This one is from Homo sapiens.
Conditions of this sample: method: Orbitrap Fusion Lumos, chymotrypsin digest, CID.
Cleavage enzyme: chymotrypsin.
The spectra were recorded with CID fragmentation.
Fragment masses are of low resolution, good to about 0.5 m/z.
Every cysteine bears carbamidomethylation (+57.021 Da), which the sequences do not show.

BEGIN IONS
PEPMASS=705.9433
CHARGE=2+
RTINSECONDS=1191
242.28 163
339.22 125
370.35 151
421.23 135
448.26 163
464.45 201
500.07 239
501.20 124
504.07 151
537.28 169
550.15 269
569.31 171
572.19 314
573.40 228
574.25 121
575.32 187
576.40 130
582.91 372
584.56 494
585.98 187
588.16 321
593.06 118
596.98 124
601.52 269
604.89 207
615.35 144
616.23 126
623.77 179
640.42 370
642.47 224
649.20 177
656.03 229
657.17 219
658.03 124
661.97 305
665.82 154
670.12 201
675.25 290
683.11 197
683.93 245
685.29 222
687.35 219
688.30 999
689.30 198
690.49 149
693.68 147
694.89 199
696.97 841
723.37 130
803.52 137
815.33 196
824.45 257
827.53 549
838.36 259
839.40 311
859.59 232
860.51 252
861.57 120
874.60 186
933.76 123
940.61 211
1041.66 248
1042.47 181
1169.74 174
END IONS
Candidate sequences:
#1 LKQTISRPKGVAL: near certain, 99%
Modifications: none
Elemental formula: C63H115N19O17
Monoisotopic mass: 1409.8718 Da
Specificity: one end was not made by the enzyme
Annotated peaks: 242.28: b2+; 370.35: b3+; 584.56: y6+ or b5+; 640.42: b12++ or y12-H2O++; 696.97: precursor-H2O++; 827.53: y8+; 940.61: y9+; 1041.66: y10+; 1042.47: y10+ iso1; 1169.74: y11+